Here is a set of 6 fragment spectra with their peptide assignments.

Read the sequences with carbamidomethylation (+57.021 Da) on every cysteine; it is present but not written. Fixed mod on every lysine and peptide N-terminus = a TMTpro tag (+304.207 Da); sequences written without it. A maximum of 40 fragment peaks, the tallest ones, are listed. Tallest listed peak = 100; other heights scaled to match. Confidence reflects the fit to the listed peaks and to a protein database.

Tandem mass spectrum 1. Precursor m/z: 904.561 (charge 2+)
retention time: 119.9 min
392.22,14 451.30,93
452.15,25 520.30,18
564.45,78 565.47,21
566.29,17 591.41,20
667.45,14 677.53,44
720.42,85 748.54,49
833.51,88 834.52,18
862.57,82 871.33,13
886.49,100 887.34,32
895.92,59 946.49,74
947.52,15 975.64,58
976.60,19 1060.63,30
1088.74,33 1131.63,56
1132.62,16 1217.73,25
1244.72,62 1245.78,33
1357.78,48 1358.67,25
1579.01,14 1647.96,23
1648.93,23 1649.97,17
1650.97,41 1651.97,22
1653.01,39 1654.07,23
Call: SQAEIINALLK (99%)
Intensity explained: 76%; From protein: HEAT repeat-containing protein 3 (HEATR3, Q7Z4Q2)
Matched peaks: 392.22 -> b1, 451.30 -> y1, 452.15 -> y1 isotope, 520.30 -> b2, 564.45 -> y2, 565.47 -> y2 isotope, 591.41 -> b3, 677.53 -> y3, 720.42 -> b4, 748.54 -> y4, 833.51 -> b5, 834.52 -> b5 isotope, 862.57 -> y5, 895.92 -> p-H2O(2+), 946.49 -> b6, 947.52 -> b6 isotope, 975.64 -> y6, 976.60 -> y6 isotope, 1060.63 -> b7, 1088.74 -> y7, 1131.63 -> b8, 1132.62 -> b8 isotope, 1217.73 -> y8, 1244.72 -> b9, 1245.78 -> b9 isotope, 1357.78 -> b10, 1358.67 -> b10 isotope

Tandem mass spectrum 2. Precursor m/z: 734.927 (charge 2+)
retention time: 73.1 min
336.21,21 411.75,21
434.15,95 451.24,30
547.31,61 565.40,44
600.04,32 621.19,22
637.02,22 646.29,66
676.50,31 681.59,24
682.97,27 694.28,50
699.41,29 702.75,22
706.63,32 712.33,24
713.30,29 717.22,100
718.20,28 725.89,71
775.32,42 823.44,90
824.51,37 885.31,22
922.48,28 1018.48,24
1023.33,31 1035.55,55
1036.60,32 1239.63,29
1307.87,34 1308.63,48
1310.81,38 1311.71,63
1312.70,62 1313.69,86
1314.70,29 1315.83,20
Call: ELVEENK (99%)
Intensity explained: 44%; From protein: Centrosomal protein of 290 kDa (CEP290, O15078)
Matched peaks: 434.15 -> b1, 451.24 -> y1, 547.31 -> b2, 565.40 -> y2, 646.29 -> b3, 694.28 -> y3, 725.89 -> p-H2O(2+), 775.32 -> b4, 823.44 -> y4, 824.51 -> y4 isotope, 922.48 -> y5, 1018.48 -> b6, 1035.55 -> y6, 1036.60 -> y6 isotope

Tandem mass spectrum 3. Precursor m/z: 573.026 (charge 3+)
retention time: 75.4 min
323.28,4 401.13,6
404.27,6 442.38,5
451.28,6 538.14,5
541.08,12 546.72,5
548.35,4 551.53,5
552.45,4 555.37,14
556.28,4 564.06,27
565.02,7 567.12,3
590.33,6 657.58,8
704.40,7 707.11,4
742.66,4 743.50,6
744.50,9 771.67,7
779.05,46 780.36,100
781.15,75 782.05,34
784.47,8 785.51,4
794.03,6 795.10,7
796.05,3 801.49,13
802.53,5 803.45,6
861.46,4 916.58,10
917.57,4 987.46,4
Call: VGENVLPPKR (99%)
Intensity explained: 19%; From protein: Protein PRRC2C (PRRC2C, Q9Y520)
Matched peaks: 404.27 -> b1, 564.06 -> y7(2+), 590.33 -> b3, 657.58 -> y9(2+), 784.47 -> y4-NH3, 801.49 -> y4, 802.53 -> y4 isotope, 803.45 -> b5, 916.58 -> b6, 917.57 -> b6 isotope

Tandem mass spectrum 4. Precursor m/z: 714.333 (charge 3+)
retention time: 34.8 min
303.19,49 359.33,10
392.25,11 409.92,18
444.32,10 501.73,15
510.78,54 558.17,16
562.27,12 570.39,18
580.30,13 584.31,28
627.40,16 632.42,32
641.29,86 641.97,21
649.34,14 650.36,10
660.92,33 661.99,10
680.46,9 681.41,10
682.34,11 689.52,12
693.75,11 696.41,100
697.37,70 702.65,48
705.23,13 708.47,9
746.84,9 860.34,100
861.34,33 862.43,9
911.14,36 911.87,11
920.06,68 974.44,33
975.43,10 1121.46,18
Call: STSHTSDFNPNSGSDQR (99%)
Intensity explained: 59%; From protein: Ataxin-2 (ATXN2, Q99700)
Matched peaks: 303.19 -> y2, 359.33 -> b4(2+), 392.25 -> b1, 409.92 -> b5(2+), 510.78 -> b7(2+), 562.27 -> y5, 580.30 -> b3, 584.31 -> b8(2+), 632.42 -> b9-H2O(2+), 641.29 -> b9(2+), 649.34 -> y6, 708.47 -> p-H2O(3+), 746.84 -> b11(2+), 860.34 -> y8, 861.34 -> y8 isotope, 911.14 -> b15-H2O(2+), 920.06 -> b15(2+), 974.44 -> y9, 975.43 -> y9 isotope, 1121.46 -> y10

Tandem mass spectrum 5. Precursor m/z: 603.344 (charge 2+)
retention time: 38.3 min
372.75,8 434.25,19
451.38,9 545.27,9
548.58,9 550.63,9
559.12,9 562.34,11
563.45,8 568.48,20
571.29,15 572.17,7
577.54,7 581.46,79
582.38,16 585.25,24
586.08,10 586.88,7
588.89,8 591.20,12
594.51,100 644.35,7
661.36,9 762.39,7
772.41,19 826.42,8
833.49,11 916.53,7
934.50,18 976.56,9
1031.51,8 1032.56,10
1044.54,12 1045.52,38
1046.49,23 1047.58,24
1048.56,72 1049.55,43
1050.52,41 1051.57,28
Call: EQVTATPR (99%)
Intensity explained: 28%; From protein: Cytoskeleton-associated protein 2-like (CKAP2L, Q8IYA6)
Matched peaks: 434.25 -> b1, 545.27 -> y5 or b2-NH3, 562.34 -> b2, 594.51 -> p-H2O(2+), 661.36 -> b3, 762.39 -> b4, 772.41 -> y7, 833.49 -> b5, 916.53 -> b6-H2O, 934.50 -> b6, 1031.51 -> b7

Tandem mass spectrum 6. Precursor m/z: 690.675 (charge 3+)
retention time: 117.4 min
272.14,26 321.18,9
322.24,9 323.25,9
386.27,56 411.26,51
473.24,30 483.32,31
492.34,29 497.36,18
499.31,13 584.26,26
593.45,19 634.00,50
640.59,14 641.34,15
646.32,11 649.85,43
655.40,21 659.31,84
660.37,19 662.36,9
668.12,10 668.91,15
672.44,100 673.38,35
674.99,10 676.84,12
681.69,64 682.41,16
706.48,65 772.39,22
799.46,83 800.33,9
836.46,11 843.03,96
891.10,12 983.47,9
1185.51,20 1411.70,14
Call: GEEDTFSDLIWSNPR (99%)
Intensity explained: 54%; From protein: Ankyrin repeat and LEM domain-containing protein 2 (ANKLE2, Q86XL3)
Matched peaks: 272.14 -> y2, 386.27 -> y3, 473.24 -> y4, 584.26 -> b8-H2O(2+), 593.45 -> b8(2+), 649.85 -> b9(2+), 659.31 -> y5, 660.37 -> y5 isotope, 668.12 -> y11(2+), 706.48 -> b10(2+), 772.39 -> y6, 799.46 -> b11(2+), 836.46 -> b5, 843.03 -> b12(2+), 891.10 -> b13-H2O(2+), 983.47 -> b6, 1185.51 -> b8, 1411.70 -> b10

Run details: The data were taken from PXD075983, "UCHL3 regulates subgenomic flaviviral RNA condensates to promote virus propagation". Organism(s): Homo sapiens. Recorded for this sample: strain: HEK293; material: streptavidin pulldown of cell lysate; extract: biotinylated proteins (BASU proximity labelling, streptavidin enrichment); mixed conditions: ZIKV sfRNA-BoxB or control RNA motif, Zika virus or mock infection. The digesting enzyme was trypsin. The fragmentation method was CID, and the measurements were made on Q Exactive HF. Fragment tolerance: 0.5 m/z.